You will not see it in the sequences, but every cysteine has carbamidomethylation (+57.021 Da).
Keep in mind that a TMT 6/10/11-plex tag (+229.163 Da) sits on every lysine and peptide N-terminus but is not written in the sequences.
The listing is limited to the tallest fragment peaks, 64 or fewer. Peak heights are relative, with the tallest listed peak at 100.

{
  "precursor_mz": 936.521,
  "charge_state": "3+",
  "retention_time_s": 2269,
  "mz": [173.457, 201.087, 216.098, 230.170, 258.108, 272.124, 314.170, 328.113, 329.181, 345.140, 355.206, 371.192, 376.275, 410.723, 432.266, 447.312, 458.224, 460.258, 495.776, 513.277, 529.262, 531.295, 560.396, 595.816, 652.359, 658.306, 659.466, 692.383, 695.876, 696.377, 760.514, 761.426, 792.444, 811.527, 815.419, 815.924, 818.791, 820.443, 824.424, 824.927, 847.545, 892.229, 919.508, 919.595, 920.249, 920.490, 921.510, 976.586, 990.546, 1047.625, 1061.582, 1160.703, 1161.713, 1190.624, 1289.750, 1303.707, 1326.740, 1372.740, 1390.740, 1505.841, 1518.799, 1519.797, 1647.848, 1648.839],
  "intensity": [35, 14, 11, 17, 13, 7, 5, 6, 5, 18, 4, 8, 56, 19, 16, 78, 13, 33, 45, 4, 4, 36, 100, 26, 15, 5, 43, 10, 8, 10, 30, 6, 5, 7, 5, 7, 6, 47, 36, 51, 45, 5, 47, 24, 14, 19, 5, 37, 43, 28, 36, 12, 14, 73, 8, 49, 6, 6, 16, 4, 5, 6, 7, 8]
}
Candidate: TTPYQVAAEISQELAESTVIAK [99%]
Cleavages seen: 19 of 21
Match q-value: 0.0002
Source protein: Threonine--tRNA ligase 2, cytoplasmic (TARS3, A2RTX5)
Organism: Homo sapiens
Precursor neutral mass: 2806.541 Da
Order taken from the database: T1-T2, P3-Y4
Fragment annotation: y3 (560.396) | y2 (447.312) | b9 (1190.624) | y1 (376.275) | b10 (1303.707) | b5 (820.443) | b6 (919.508) | y6 (847.545) | y4 (659.466) | b7 (990.546) | y7 (976.586) | b8 (1061.582) | y5 (760.514) | y8 (1047.625) | internal SQE (345.140) | tag ion (230.170) | b11 (1390.740) | b2 (432.266) | internal AE (201.087) | y9 13C (1161.713) | internal EISQ (458.224) | internal QE (258.108) | y9 (1160.703) | internal SQ (216.098) | b4 (692.383) | b13 13C (1648.839) | internal QEL (371.192) | y10 (1289.750) | internal AAE (272.124) | b13 (1647.848) | b11-H2O (1372.740) | b12 13C (1519.797) | a5 (792.444) | internal AEI (314.170) | internal ISQ (329.181) | b12 (1518.799)

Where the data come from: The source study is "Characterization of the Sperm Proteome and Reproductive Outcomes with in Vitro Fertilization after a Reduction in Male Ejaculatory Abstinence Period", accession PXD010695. Sample origin: Homo sapiens. Experimental condition: material: sperm from semen; clinical group: normal. For digestion, trypsin was used. Which instrument and fragmentation? Orbitrap Fusion and HCD.